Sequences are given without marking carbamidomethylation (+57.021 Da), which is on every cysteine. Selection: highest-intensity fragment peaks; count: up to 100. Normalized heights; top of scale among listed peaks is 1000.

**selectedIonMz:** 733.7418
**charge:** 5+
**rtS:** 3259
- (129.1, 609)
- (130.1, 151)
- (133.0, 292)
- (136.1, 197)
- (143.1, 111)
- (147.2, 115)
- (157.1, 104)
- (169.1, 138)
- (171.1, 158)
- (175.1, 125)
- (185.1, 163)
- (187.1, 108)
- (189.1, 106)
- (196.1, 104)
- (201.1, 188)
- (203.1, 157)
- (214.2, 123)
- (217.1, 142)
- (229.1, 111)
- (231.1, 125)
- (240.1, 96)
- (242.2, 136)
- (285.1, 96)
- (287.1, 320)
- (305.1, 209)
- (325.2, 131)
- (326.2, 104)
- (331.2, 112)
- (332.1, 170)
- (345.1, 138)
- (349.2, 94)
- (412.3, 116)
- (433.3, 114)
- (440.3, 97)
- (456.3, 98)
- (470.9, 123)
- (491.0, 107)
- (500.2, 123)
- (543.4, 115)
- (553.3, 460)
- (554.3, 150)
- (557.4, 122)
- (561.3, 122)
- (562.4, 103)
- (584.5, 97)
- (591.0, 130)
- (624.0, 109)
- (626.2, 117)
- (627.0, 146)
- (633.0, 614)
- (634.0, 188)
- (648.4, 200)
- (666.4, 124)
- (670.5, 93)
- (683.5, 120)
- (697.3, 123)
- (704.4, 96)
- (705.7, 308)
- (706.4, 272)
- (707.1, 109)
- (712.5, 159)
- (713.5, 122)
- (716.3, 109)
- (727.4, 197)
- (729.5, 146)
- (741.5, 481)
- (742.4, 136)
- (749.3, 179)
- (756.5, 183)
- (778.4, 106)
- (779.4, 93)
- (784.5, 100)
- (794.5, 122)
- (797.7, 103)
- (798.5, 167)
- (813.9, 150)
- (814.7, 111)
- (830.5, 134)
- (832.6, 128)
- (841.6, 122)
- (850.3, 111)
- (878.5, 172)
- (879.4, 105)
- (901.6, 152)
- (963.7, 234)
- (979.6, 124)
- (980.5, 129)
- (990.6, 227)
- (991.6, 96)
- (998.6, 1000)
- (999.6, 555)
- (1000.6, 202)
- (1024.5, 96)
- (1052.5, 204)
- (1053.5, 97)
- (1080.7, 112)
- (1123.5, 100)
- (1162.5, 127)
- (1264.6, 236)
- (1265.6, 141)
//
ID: TEKPDQDRDPIDALSEDLDSCPSTTETSKNTAK
Estimated probability: 0.99
Runners-up: none close
Calculated monoisotopic mass: 3663.6694 Da | Error: +0.9 ppm | Intensity explained: 30% | Bond coverage: 15 of 32 | Observed mass: 3663.673 Da | Order not fixed by the main ion series: T1-E2, K3-P4, D5-D12, L14-S15, E16-D17, L18-C21, P22-S23, N30-A32
Assigned peaks:
y1-H2O 129.1
y1 147.2
a2 203.1
b2 231.1
a3 331.2
y4 433.3
b4 456.3
b5-H2O 553.3
b5-H2O 13C 554.3
y5 561.3
y12^2 633.0
y6 648.4
b12^2 705.7
b13^2 741.5
y7 749.3
b15^2 841.6
y8 878.5
y8 13C 879.4
b17^2 963.7
y9 979.6
y10 1080.7
y12 1264.6
y12 13C 1265.6

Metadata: The biological source of the sample is Mus musculus. The proteins had been digested by trypsin. Fragment m/z values are accurate only to about 0.5.